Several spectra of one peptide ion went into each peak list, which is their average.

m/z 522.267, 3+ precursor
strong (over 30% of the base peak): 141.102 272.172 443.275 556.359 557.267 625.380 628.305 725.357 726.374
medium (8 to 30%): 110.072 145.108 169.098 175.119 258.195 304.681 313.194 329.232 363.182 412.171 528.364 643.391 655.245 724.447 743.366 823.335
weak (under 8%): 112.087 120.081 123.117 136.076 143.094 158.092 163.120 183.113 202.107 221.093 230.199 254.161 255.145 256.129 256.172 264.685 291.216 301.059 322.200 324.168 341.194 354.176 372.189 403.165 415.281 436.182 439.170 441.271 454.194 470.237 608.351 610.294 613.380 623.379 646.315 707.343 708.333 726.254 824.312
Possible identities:
1) (itraq4)-LANISVPASES(ph)PR (secure)
Formula: C61[13C]3H110N18[15N]O24P
Matched intensity: 78%
Protein: 182 kDa tankyrase-1-binding protein (Tnks1bp1, P58871)
Location: 290-302
Taxon: Mus musculus
Explained peaks: 725.357 (y7-H3PO4), 443.275 (b3), 625.380 (b5-H2O), 272.172 (y2), 556.359 (b4), 628.305 (y6-H3PO4), 557.267 (y5-H3PO4), 141.102 (PA-CO internal), 643.391 (b5), 363.182 (y7-H3PO4(2+)), 169.098 (PA internal), 175.119 (y1), 528.364 (a4), 823.335 (y7), 412.171 (y7(2+)), 145.108 (whole tag), 258.195 (b1), 655.245 (y5), 329.232 (b2), 724.447 (b6-H2O), 415.281 (a3), 230.199 (a1), 470.237 (y4-H3PO4), 341.194 (y3-H3PO4), 255.145 (y2-NH3), 439.170 (y3), 256.129 (PAS internal), 112.087 (Imm-R-NH3), 403.165 (y7-H2O(2+)), 254.161 (y2-H2O), 158.092 (y1-NH3)

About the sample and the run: Sample from Mus musculus. Fragmentation type: HCD.